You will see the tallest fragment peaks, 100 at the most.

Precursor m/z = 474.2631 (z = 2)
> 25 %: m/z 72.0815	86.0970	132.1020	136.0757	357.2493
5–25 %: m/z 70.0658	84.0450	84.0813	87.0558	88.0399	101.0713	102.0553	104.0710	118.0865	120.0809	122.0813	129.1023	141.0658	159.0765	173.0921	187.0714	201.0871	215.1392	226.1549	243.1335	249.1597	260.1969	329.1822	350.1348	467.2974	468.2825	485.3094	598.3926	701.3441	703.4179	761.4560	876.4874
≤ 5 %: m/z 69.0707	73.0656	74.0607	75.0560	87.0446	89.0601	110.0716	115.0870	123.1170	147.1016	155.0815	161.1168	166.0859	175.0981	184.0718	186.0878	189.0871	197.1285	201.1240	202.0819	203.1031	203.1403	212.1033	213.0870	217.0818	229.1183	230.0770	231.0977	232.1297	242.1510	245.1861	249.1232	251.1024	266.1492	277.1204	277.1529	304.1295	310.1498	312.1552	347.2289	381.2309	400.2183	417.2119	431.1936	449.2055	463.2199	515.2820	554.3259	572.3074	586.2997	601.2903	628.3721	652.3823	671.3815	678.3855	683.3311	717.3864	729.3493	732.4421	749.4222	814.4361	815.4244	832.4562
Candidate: ADYLQPKL [very strong, 99%]
PTMs: none
Theoretical neutral mass: 946.5124 Da
Error: -0.8 ppm
Matched intensity: 54%
Backbone bonds with an ion: 7 of 7
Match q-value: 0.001
Protein: Serine/threonine-protein kinase ATR (ATR, Q13535)
Location: 1120-1127
Protein's organism: Homo sapiens
Peak labels:
imm. L/I	86.0970
imm. Y	136.0757
y1	132.1020
y3	357.2493
b2	187.0714
a2	159.0765
internal PK	226.1549
imm. P	70.0658
y6	761.4560
y4-NH3	468.2825
imm. K-NH3	84.0813
y5	598.3926
b3	350.1348
y4-H2O	467.2974
imm. Q-NH3	84.0450
imm. Q	101.0713
y7	876.4874
y4	485.3094
y2	260.1969
imm. D	88.0399
internal YL-CO	249.1597
internal YL	277.1529
internal LQ	242.1510
y6²⁺	381.2309
b4	463.2199

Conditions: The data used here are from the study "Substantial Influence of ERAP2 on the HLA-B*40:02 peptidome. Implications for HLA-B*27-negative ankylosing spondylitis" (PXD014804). The sample material stems from Homo sapiens. Recorded for this sample: strain: HMy2.C1R transfected with HLA-B*40:02; material: B lymphoblastoid cells; extract: HLA class I-bound peptides (W6/32 immunoaffinity, acid elution). The spectra come from peptides that were not subjected to protease digestion. Fragmentation: HCD; instrument: Q Exactive.